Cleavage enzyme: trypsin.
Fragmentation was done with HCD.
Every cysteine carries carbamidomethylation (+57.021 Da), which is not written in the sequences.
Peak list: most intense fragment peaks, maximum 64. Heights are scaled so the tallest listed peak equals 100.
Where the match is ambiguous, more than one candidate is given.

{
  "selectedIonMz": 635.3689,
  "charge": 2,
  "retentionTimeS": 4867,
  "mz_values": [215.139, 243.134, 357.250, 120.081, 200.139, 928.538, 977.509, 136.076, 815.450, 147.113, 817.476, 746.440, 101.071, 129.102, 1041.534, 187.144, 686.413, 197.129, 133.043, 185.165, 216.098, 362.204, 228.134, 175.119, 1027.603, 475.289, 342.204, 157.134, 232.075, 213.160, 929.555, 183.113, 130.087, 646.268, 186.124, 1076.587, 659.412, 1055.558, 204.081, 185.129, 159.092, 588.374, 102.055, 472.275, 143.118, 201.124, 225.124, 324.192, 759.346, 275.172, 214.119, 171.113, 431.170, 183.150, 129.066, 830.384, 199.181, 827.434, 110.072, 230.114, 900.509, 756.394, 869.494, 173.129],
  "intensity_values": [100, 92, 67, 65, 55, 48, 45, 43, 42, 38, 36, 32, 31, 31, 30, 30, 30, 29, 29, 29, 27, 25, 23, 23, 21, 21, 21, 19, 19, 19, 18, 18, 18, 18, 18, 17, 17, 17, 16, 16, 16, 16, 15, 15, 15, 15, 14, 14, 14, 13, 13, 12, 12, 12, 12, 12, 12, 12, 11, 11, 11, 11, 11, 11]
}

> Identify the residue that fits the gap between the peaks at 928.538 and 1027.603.
The residue mass of valine (V) is 99.068, which matches the gap of 99.065.

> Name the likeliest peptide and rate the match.
ELVLETIDPLK 0.99

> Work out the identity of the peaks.
y1 +K at 147.113, y3 +PL at 357.250, y4 +D at 472.275, y6 +TI at 686.413, y7 +E at 815.450, y8 +L at 928.538, y9 +V at 1027.603, b2 +EL at 243.134, b3 +V at 342.204, y1-H2O at 129.102, y1-NH3 at 130.087, b2-H2O at 225.124, b3-H2O at 324.192, a1 at 102.055, a2 at 215.139

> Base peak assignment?
At m/z 215.139: a2, corresponding to the first 2 residues (EL), charge 1+, minus CO.